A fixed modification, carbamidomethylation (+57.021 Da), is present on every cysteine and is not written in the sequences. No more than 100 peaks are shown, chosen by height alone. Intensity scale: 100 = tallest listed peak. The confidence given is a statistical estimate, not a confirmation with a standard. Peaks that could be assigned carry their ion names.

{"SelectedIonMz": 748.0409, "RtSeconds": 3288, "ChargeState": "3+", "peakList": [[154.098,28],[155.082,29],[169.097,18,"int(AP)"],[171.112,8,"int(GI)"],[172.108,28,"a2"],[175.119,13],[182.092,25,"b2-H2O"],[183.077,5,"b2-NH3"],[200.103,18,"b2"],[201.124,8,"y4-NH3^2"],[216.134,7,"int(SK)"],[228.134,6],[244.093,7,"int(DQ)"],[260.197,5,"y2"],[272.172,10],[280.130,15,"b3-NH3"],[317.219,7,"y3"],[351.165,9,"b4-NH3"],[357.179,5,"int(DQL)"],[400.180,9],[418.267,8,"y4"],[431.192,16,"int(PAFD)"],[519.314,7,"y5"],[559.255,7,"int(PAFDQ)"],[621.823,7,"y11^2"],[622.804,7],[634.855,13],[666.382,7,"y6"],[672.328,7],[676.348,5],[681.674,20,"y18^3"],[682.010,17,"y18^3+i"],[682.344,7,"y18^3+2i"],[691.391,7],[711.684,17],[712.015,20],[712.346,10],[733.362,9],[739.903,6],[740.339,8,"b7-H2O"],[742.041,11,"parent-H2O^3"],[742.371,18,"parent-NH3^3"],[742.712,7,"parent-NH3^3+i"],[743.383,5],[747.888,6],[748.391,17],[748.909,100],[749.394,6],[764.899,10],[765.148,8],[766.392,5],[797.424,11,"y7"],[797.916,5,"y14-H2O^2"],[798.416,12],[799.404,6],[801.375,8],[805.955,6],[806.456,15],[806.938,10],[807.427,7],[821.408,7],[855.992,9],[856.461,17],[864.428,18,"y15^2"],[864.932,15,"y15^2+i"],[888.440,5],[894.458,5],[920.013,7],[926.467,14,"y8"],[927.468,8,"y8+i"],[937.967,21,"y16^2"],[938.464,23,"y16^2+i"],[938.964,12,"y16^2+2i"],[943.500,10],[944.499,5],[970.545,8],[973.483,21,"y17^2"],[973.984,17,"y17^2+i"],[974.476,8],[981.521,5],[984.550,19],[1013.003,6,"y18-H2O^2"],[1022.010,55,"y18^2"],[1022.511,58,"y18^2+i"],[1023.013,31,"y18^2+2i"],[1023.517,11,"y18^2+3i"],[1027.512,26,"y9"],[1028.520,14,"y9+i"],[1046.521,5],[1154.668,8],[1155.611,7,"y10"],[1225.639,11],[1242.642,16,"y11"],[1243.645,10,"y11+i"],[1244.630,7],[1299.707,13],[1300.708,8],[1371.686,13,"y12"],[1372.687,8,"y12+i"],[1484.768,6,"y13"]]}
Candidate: QAPAFDQLESKTEMFTTGIK (0.99)
Calculated mass: 2241.0987 Da | Matched intensity: 56% | Cleavages seen: 16 of 19 | Species: Frankia alni | Observed mass: 2241.101 Da | Residues whose order the peaks leave open: Q1-A2, D6-Q7, I19-K20

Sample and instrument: Sample source (organism): Frankia alni. Conditions of this sample: strain: ACN14a. Protease: trypsin. Instrument used: Q Exactive HF.